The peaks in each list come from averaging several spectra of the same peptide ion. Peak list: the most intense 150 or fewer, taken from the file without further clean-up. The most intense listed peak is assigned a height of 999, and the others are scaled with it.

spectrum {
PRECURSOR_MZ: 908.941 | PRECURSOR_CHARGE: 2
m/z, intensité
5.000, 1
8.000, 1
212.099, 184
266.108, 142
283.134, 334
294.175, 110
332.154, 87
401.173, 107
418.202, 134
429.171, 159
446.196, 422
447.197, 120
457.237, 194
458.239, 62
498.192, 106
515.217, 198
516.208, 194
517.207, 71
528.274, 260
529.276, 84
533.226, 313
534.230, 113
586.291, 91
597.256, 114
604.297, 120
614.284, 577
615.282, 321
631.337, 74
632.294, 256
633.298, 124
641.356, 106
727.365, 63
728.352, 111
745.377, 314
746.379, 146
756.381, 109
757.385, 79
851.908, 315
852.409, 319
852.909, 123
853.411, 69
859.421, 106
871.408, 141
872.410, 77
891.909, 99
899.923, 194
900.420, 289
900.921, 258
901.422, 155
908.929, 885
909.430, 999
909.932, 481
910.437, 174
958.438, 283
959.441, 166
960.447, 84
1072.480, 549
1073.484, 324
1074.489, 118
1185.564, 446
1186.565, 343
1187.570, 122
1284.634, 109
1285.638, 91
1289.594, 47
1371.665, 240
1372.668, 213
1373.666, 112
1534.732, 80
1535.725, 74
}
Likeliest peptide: NPAYSVLNSDDIAYFK - 0.99
Modifications: none
Chemical formula: C83H121N19O27
Theoretical neutral mass: 1815.8679 Da
Share of listed intensity explained: 96%
Order taken from the database: F15-K16
Identified fragments: {"294.175": "y2 +FK", "457.237": "y3 +Y", "528.274": "y4 +A", "641.356": "y5 +I", "756.381": "y6 +D", "871.408": "y7 +D", "958.438": "y8 +S", "1072.480": "y9 +N", "1185.564": "y10 +L", "1284.634": "y11 +V", "1371.665": "y12 +S", "1534.732": "y13 +Y", "851.908": "y15++ +PA", "212.099": "b2 +NP", "283.134": "b3 +A", "446.196": "b4 +Y", "533.226": "b5 +S", "632.294": "b6 +V", "745.377": "b7 +L", "859.421": "b8 +N", "1289.594": "b12", "266.108": "b3-NH3", "429.171": "b4-NH3", "515.217": "b5-H2O", "516.208": "b5-NH3", "614.284": "b6-H2O", "727.365": "b7-H2O", "728.352": "b7-NH3", "418.202": "a4", "604.297": "a6", "899.923": "precursor-H2O++", "900.420": "precursor-NH3++", "908.929": "precursor++", "332.154": "int PAY", "631.337": "int PAYSVL", "447.197": "b4 isotope", "458.239": "y3 isotope", "517.207": "b5-NH3 isotope", "529.276": "y4 isotope", "534.230": "b5 isotope", "615.282": "b6-H2O isotope", "633.298": "b6 isotope", "746.379": "b7 isotope", "757.385": "y6 isotope", "852.409": "y15++ isotope", "852.909": "y15++ 2nd isotope", "853.411": "y15++ 3rd isotope", "872.410": "y7 isotope", "900.921": "precursor-NH3++ isotope", "901.422": "precursor-NH3++ 2nd isotope", "909.430": "precursor++ isotope", "909.932": "precursor++ 2nd isotope", "910.437": "precursor++ 3rd isotope", "959.441": "y8 isotope", "960.447": "y8 2nd isotope", "1073.484": "y9 isotope", "1074.489": "y9 2nd isotope", "1186.565": "y10 isotope", "1187.570": "y10 2nd isotope", "1285.638": "y11 isotope", "1372.668": "y12 isotope", "1373.666": "y12 2nd isotope", "1535.725": "y13 isotope"}

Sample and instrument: organism=Zea mays. Fragmentation type: CID.